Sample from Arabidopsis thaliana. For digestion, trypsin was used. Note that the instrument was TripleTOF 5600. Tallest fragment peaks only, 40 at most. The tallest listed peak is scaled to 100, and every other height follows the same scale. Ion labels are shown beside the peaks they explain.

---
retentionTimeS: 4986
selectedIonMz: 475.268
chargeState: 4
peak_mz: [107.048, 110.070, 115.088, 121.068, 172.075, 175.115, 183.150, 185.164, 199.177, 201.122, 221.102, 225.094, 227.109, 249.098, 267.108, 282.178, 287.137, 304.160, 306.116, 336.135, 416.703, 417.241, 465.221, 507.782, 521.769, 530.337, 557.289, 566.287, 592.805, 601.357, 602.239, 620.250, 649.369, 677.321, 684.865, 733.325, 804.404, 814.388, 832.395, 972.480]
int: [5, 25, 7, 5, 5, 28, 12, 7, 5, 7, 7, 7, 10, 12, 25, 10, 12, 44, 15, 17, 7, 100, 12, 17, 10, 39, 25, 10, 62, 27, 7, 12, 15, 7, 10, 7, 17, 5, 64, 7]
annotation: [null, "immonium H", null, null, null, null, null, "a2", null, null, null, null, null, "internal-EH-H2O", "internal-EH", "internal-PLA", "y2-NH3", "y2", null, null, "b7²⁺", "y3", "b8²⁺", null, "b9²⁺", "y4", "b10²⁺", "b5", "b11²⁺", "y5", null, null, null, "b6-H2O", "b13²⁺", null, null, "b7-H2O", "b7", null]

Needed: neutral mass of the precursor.
Taking the proton mass 1.00728 off the m/z and then multiplying by 4 gives 1897.043 Da.

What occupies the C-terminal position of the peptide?
Arginine, written R.

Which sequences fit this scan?
LVEHSEHPLAALALIER
Match confidence: 0.99

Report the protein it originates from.
(thale cress) hypothetical protein (AT9943_LOCUS7649, A0A7G2EBP1), residues 1714 to 1730 (shared; other genes: 4).

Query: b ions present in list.
b5, b7, b8, b9, b10, b11 and b13.